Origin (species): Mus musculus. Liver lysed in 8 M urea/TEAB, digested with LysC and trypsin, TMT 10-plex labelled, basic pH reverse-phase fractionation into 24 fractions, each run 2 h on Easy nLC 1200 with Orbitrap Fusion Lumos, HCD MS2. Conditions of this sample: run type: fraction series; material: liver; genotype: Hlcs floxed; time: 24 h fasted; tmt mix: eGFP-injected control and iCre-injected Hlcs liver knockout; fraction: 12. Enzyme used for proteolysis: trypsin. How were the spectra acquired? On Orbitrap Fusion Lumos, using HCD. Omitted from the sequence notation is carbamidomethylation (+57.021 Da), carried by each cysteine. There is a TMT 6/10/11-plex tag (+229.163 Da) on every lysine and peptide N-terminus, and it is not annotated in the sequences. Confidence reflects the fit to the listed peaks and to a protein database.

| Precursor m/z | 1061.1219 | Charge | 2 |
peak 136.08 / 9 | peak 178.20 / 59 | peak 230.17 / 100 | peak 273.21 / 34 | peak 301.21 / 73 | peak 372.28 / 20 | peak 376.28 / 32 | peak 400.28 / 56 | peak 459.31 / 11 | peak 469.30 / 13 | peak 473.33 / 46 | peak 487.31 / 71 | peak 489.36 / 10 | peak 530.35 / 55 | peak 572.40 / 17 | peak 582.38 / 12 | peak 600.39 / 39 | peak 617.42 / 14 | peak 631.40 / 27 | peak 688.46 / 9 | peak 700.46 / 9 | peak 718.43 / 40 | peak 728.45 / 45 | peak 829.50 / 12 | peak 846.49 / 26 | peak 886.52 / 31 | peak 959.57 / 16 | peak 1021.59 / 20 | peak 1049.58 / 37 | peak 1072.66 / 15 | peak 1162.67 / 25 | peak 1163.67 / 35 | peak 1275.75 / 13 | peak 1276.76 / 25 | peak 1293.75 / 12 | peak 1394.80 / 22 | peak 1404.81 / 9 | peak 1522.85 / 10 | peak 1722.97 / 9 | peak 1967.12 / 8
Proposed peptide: AVSIQTGYLIQSTGPK
Posterior probability: 0.99
Mods: only the fixed ones | Formula: C90[13C]8H163N21[15N]2O28 | Error: +2.1 ppm | Bonds covered: 15 of 15 | Species: Mus musculus | Observed mass: 2120.229 Da | Order not fixed by the main ion series: none
Peak labels: imm Y 136.08; whole tag 230.17; a(1) 273.21; b(1) 301.21; a(2) 372.28; y(1) 376.28; b(2) 400.28; a(3) 459.31; b(3)-H2O 469.30; y(2) 473.33; b(3) 487.31; y(3) 530.35; a(4) 572.40; b(4)-H2O 582.38; b(4) 600.39; y(4) 631.40; a(5) 700.46; y(5) 718.43; b(5) 728.45; b(6) 829.50; y(6) 846.49; b(7) 886.52; y(7) 959.57; a(8) 1021.59; b(8) 1049.58; y(8) 1072.66; b(9) 1162.67; b(9) iso1 1163.67; b(10) 1275.75